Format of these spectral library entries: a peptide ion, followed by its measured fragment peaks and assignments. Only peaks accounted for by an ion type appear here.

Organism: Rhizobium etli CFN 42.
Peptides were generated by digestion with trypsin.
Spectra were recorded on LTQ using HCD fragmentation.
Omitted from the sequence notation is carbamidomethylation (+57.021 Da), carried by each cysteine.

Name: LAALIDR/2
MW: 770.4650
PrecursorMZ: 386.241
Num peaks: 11
157.134 592 a2
158.093 112 y1-NH3
175.120 857 y1
185.129 441 b2
256.167 159 b3
273.121 103 y2-NH3
290.147 77 y2
403.232 271 y3
516.316 386 y4
587.354 999 y5
658.391 616 y6
Reliability: highly likely, 95%
Close rivals: LAALLDR (less likely, 5%)